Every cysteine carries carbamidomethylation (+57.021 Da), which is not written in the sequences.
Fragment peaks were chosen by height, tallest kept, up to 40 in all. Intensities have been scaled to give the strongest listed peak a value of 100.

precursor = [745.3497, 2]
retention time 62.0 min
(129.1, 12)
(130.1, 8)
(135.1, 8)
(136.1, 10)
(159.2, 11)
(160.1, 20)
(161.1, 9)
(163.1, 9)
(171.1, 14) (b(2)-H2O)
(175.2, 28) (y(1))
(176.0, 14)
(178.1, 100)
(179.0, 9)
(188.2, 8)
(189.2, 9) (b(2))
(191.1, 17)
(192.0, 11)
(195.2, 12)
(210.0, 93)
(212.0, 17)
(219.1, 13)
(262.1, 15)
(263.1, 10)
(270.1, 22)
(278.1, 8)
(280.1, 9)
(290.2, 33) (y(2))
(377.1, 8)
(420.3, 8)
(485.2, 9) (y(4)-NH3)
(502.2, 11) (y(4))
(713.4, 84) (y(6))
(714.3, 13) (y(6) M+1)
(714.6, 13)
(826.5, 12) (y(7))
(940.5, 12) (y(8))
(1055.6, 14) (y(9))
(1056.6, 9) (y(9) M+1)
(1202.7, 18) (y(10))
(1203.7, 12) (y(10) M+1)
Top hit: STVFDNLPNPDDR
Confidence: confident, 99%
Mods: none
Formula: C63H96N18O24
Neutral mass: 1488.685 Da
Residues whose order the peaks leave open: S1-T2, P8-N9, P10-D11

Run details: The protease used was trypsin. Peptides were fragmented with HCD. Fragments were measured at unit resolution, so match them within 0.5 m/z.